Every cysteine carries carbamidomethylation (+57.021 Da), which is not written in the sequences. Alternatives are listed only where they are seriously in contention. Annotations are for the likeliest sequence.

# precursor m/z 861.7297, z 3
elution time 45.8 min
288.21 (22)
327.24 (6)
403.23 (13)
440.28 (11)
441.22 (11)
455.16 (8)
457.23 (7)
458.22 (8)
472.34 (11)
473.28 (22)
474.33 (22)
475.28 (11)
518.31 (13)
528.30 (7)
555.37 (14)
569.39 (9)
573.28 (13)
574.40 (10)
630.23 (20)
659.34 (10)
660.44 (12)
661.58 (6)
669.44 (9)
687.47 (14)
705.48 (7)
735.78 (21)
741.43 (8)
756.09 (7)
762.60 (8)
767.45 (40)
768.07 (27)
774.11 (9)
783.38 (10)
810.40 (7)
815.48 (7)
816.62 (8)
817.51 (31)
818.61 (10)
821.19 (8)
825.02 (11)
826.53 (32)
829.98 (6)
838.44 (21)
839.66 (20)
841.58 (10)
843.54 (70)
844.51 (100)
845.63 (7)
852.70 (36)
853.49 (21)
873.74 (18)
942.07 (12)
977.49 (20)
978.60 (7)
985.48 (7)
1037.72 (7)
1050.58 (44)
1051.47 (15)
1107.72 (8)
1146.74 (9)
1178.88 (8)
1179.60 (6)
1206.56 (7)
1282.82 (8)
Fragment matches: 1050.58 (b9) | 767.45 (y11^2) | 838.44 (b7) | 977.49 (y15^2 or b16^2) | 630.23 (y4 or b5) | 873.74 (y13^2) | 1051.47 (b9 isotope) | 942.07 (y14^2) | 825.02 (y12^2) | 1178.88 (y18^2) | 810.40 (a7) | 705.48 (y16^3)
Proposed peptides:
1. IIENCAHPDFRPM[Oxidation]LQDYYER [probable, 90%]
Mods: oxidation on M13 | Theoretical neutral mass: 2582.1682 Da | Precursor error: -0.4 ppm | Explained intensity: 22% | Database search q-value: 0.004 | Neutral mass: 2582.167 Da | Order taken from the database: E3-N4, C5-A6, F10-R20

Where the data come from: Sample from Cutibacterium granulosum DSM 20700. For digestion, trypsin was used. Peptides were fragmented with CID and the spectra were recorded on Orbitrap Fusion Lumos. The fragment scans are low resolution (about ±0.5 m/z).